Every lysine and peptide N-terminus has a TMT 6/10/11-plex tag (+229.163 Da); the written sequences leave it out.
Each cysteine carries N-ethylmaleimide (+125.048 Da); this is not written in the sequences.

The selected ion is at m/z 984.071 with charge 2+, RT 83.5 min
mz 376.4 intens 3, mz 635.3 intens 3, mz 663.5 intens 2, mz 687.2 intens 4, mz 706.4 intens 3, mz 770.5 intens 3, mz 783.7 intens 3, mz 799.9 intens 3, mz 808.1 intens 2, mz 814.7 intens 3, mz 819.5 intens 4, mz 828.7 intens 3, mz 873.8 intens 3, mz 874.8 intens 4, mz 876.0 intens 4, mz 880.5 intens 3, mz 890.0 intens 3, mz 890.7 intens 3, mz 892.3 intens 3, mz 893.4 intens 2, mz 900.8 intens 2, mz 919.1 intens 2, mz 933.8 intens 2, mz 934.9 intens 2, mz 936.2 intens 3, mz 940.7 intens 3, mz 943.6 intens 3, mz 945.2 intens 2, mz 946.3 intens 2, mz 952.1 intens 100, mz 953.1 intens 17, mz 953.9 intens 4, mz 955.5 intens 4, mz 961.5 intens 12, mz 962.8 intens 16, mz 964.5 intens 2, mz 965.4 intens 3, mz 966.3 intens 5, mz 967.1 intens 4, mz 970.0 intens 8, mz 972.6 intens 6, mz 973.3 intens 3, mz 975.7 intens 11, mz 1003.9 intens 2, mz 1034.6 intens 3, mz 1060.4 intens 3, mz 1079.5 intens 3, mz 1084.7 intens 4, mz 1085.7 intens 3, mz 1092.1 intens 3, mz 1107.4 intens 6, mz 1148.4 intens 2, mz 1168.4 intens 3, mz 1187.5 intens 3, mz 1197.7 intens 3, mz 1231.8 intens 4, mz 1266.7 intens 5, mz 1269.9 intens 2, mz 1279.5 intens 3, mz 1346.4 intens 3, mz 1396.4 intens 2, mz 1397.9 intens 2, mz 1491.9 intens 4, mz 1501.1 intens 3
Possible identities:
1) M(+15.99)VFINNIALAQMK (fairly high, 90%)
Modifications: oxidation on M1; Intensity explained: 8%; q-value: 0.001; Neutral mass: 1966.127 Da; Order taken from the database: M1-V2, F3-I4, Q11-M12
Ions assigned: 376.4 = y1 +K; 635.3 = y3 +QM; 706.4 = y4 +A; 819.5 = y5 +L; 890.7 = y6 +A; 1231.8 = y9 +NNI; 1491.9 = y11 +FI; 964.5 = b6

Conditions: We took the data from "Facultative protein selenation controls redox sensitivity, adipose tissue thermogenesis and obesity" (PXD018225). Species of origin: Mus musculus. The digestion used trypsin. Instrument and fragmentation method: LTQ Orbitrap Velos, CID. Low-resolution MS/MS; allow 0.5 m/z on fragment masses.